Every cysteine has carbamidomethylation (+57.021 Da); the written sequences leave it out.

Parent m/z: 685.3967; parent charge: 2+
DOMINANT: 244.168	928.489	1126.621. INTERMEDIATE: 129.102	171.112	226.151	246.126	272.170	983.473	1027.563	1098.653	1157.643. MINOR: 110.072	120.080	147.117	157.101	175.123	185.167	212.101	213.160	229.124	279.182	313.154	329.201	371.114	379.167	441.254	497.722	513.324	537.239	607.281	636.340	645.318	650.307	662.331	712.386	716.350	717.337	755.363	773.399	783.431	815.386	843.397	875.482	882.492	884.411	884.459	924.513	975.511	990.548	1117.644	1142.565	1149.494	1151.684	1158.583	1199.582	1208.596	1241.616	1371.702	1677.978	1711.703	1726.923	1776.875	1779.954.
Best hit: IVMELRADVVPK
Certainty: very likely
Modifications: none
Precursor mass error: -0.8 ppm
Precursor neutral mass: 1368.779 Da
Residues whose order the peaks leave open: I1-V2, M3-D8, P11-K12
Ions assigned:
ion	m/z
y2	244.17
y10	1157.64
b2	213.16
b8	928.49
b9	1027.56
b10	1126.62
y1-H2O	129.10
a2	185.17

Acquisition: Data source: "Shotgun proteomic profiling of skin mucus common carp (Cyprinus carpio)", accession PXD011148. Material from Cyprinus carpio was analysed. Sample details: material: skin mucus; treatment: non-exposed control; group: non-exposed control. Digestion enzyme: trypsin. Mass spectrometer: TripleTOF 5600.